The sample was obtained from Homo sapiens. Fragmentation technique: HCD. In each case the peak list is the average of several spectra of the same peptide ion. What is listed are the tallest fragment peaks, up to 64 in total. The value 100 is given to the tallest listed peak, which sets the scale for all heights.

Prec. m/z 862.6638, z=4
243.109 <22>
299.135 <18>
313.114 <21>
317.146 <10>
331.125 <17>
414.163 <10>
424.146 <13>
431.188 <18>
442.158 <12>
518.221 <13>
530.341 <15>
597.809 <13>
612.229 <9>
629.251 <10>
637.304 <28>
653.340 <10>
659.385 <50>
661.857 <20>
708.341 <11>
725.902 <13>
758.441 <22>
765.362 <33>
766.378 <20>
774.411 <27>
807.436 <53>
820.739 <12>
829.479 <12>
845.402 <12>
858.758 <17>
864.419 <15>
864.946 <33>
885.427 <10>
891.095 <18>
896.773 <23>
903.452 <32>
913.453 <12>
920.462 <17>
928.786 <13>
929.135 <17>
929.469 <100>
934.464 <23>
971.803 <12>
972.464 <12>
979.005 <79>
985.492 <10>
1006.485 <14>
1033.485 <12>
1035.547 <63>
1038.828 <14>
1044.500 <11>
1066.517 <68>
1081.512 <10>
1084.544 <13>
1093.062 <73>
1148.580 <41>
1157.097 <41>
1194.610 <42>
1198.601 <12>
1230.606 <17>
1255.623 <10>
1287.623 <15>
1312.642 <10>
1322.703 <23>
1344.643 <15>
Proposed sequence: TSQNSELNNM[Oxidation]QDLVEDYKKKYEDEINKR
Chance of being right: 99%
Other candidates: -
Chemical formula: C144H231N41O55S | Monoisotopic mass: 3446.6260 Da | Bond coverage: 22 of 27 | Protein match: Keratin, type II cytoskeletal 2 epidermal (KRT2, P35908) | Position in protein: 248-275 | Species: Homo sapiens
Fragment assignments: 530.341 -> y4, 659.385 -> y5, 774.411 -> y6, 903.452 -> y7, 1066.517 -> y8, 1194.610 -> y9, 597.809 -> y9++, 1322.703 -> y10, 661.857 -> y10++, 725.902 -> y11++, 807.436 -> y12++, 864.946 -> y13++, 929.469 -> y14++, 979.005 -> y15++, 1035.547 -> y16++, 1093.062 -> y17++, 1157.097 -> y18++, 1230.606 -> y19++, 820.739 -> y19+++, 1287.623 -> y20++, 858.758 -> y20+++, 1344.643 -> y21++, 896.773 -> y21+++, 934.464 -> y22+++, 1006.485 -> y24+++, 1044.500 -> y25+++, 317.146 -> b3, 431.188 -> b4, 518.221 -> b5, 653.340 -> y10-NH3++, 920.462 -> y14-H2O++, 1084.544 -> y17-NH3++, 1148.580 -> y18-NH3++, 1198.601 -> y19-CH4SO++, 1255.623 -> y20-CH4SO++, 1312.642 -> y21-CH4SO++, 299.135 -> b3-H2O, 414.163 -> b4-NH3, 629.251 -> b6-H2O, 243.109 -> internal QN, 313.114 -> internal NSE-H2O, 331.125 -> internal NSE